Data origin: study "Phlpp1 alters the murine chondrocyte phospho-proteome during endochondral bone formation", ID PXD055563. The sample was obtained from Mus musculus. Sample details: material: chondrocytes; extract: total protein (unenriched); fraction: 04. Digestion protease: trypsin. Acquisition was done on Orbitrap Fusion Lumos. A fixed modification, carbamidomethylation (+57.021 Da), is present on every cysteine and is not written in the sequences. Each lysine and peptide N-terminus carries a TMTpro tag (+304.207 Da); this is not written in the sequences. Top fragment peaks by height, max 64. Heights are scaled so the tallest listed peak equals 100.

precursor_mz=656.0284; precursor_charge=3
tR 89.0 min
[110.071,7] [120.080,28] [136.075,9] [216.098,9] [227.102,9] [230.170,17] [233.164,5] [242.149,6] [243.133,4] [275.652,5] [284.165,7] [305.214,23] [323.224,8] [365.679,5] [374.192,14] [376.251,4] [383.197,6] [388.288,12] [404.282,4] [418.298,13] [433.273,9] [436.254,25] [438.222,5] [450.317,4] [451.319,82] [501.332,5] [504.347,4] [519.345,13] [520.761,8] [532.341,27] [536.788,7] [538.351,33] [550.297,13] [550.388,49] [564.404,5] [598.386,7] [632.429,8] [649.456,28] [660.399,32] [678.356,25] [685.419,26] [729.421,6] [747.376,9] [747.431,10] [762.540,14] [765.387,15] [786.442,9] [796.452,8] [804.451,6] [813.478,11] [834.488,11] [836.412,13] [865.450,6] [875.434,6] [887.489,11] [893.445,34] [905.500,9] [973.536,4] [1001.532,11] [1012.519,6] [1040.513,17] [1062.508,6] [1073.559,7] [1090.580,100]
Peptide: MNQSQFIQFSK
Reliability: 0.99
Alternative assignments: none
Modifications: only the fixed ones
Formula: C76[13C]14H142N18[15N]4O24S
Mass error: -0.3 ppm
Intensity explained: 39%
Bond coverage: 10 of 10
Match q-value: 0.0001
From protein: TBC1 domain family member 8B (Tbc1d8b, A3KGB4)
Residues: 986-996
Taxon: Mus musculus
Explained peaks: y1 = 451.319, b5 = 893.445, y2 = 538.351, imm. F = 120.080, y3 = 685.419, b3 = 678.356, b1 = 436.254, intact tag = 305.214, b6 = 1040.513, b4 = 765.387, b2 = 550.297, y4 = 813.478, b4-H2O = 747.376, y4-NH3 = 796.452, a6 = 1012.519, b5-H2O = 875.434, a5 = 865.450
Likely interfering peptide: AGVQSGTNALLVVK/3 at m/z 655.74, with b2 = 433.273, b3 = 532.341, y2 = 550.388, y3 = 649.456, b4 = 660.399, b5 = 747.431, y4 = 762.540, b6 = 804.451, b7 = 905.500, b9 = 1090.580